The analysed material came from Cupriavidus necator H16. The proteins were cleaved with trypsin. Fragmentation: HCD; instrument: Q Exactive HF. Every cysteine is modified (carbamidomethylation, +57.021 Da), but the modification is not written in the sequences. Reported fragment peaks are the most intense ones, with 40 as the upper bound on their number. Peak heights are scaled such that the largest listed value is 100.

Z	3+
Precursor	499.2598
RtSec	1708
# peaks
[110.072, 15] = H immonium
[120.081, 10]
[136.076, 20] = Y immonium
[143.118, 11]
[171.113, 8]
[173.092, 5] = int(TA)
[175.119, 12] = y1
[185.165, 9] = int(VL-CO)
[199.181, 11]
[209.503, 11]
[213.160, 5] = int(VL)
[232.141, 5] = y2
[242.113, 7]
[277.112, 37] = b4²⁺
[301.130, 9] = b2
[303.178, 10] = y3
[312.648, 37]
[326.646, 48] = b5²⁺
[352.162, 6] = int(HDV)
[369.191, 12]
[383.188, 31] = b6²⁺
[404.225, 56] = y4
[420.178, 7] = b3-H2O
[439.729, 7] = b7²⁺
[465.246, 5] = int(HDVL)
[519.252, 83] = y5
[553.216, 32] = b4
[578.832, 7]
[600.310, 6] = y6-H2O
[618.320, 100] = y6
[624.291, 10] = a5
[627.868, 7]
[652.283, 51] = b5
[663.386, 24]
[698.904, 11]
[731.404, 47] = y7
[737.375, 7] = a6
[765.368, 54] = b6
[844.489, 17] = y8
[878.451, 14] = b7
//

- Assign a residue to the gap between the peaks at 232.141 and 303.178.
  Taking the difference yields 71.037, in agreement with alanine (A), residue mass 71.037.

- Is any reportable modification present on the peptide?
  Negative.

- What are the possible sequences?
  HYHDVLIVDTAGR
Probability: 99%